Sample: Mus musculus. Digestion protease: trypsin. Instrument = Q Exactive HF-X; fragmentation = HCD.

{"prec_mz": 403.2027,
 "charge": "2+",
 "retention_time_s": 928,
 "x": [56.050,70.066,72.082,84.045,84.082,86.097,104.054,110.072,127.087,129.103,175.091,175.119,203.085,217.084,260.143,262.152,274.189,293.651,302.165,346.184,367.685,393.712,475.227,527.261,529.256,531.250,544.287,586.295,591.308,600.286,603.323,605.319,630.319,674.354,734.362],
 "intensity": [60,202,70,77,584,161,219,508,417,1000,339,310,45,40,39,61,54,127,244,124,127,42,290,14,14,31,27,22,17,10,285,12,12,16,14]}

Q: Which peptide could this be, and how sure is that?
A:
- AMKENGR: 99%

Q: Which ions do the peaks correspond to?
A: 84.045 imm E-H2O, 84.082 imm K-NH3, 104.054 imm M, 175.091 a_2, 175.119 y_1, 203.085 b_2, 293.651 y_5-NH3²⁺, 302.165 y_5²⁺, 346.184 y_3, 367.685 y_6²⁺, 475.227 y_4, 586.295 y_5-NH3, 603.323 y_5, 734.362 y_6

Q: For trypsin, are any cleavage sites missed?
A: missed=1; after K3.

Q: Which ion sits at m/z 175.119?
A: m/z 175.119: y_1, the last residue (R), charge 1+.

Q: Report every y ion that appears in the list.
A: y1, y3, y4, y5 and y6.